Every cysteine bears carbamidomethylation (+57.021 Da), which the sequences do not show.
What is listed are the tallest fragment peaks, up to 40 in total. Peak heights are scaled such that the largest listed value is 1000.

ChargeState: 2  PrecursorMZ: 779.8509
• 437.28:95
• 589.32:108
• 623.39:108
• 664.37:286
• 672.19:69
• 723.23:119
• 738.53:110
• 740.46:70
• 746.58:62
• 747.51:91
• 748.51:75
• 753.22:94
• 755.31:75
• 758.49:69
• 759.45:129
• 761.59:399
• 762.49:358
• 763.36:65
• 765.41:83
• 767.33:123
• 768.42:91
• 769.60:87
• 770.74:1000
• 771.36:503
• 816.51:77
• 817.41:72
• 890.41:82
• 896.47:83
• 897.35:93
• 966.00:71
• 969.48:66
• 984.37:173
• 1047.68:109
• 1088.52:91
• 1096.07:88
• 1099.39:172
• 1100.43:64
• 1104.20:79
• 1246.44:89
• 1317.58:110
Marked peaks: 437.28 -> y3+, 623.39 -> y5+, 770.74 -> p-H2O++, 897.35 -> y7+, 984.37 -> y8+, 1099.39 -> y9+, 1100.43 -> y9+ isotope, 1246.44 -> y10+, 1317.58 -> y11+
Assignment: QLAFDSNCADYVR
Probability correct: 99%
Mods: only the fixed ones | Theoretical neutral mass: 1557.6882 Da | Share of listed intensity explained: 33% | Bonds covered: 7 of 12 | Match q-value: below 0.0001 | Species: Magallana gigas | Measured neutral mass: 1557.687 Da

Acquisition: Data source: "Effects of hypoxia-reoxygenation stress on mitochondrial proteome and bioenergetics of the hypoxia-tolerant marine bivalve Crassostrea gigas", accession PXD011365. In terms of species, the sample is from Magallana gigas. Recorded for this sample: material: gill mitochondria; extract: phosphoprotein-enriched mitochondrial proteins. Proteins were digested with trypsin. MS2 resolution: low (0.5 m/z tolerance).